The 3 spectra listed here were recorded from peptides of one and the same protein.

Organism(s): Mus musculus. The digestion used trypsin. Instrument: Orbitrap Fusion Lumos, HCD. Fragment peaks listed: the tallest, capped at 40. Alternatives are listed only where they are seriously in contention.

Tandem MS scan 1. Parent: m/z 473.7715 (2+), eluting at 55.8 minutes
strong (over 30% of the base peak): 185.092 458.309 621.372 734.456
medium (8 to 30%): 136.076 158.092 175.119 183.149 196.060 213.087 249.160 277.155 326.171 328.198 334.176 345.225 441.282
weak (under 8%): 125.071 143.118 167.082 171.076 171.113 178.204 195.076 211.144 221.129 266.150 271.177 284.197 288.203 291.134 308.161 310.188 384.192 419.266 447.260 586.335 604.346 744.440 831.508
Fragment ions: 136.08 [imm Y], 143.12 [int. IG-CO], 158.09 [y1-NH3], 171.11 [int. IG], 175.12 [y1], 183.15 [int. PL-CO], 185.09 [a2], 195.08 [b2-H2O], 211.14 [int. PL], 213.09 [b2], 249.16 [int. LY-CO], 271.18 [y2-NH3], 277.16 [int. LY], 284.20 [int. IGL], 288.20 [y2], 308.16 [b3-H2O], 326.17 [b3], 328.20 [y3-NH3], 334.18 [int. YIG], 345.23 [y3], 441.28 [y4-NH3], 447.26 [int. LYIG], 458.31 [y4], 604.35 [y5-NH3], 621.37 [y5], 734.46 [y6], 831.51 [y7]
Possible peptides:
  DPLYIGLR, 99%

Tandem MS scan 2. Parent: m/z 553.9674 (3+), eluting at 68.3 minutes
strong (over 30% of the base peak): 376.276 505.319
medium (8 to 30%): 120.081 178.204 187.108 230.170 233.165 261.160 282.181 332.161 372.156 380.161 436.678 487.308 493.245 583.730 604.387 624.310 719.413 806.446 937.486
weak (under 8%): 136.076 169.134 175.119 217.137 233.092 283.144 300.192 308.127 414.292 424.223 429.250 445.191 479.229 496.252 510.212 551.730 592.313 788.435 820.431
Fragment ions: 120.08 [imm F], 136.08 [imm Y], 187.11 [int. SV], 230.17 [intact tag], 233.17 [a2], 261.16 [b2], 282.18 [int. SVL-H2O], 300.19 [int. SVL], 376.28 [y1], 424.22 [b3], 487.31 [y2-H2O], 493.25 [b4-H2O], 505.32 [y2], 592.31 [b5-H2O], 604.39 [y3], 719.41 [y4], 788.44 [y5-H2O], 806.45 [y5], 937.49 [y6]
Possible peptides:
  LFYSVLMSDVEK[+229.1629], 99%

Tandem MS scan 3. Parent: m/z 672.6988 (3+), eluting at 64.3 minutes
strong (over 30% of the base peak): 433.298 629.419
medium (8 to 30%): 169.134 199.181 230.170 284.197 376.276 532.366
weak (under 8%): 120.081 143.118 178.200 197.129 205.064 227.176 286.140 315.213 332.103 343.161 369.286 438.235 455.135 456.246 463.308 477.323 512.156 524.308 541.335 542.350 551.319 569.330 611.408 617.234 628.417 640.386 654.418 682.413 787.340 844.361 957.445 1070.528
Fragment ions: 169.13 [int. PV-CO], 197.13 [int. PV], 199.18 [a2], 205.06 [int. GM[+15.9949]], 227.18 [b2], 230.17 [intact tag], 284.20 [b3], 286.14 [int. LGD], 315.21 [y4^2], 332.10 [int. GC[+57.0215]N], 343.16 [int. GLGD], 376.28 [y1], 433.30 [y2], 532.37 [y3], 541.34 [a6], 551.32 [b6-H2O], 569.33 [b6], 611.41 [y4-H2O], 629.42 [y4], 654.42 [a7], 682.41 [b7], 1070.53 [b11]
Possible peptides:
  ILGLGDLGC[+57.0215]NGM[+15.9949]GIPVGK[+229.1629], 99%

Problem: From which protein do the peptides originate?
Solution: NADP-dependent malic enzyme (Me1, P06801).

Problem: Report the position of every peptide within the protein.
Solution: LFYSVLMSDVEK (85-96), ILGLGDLGCNGMGIPVGK (156-173), DPLYIGLR (205-212).

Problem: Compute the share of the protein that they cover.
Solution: The peptides include 38 of the 572 residues of the protein (7%).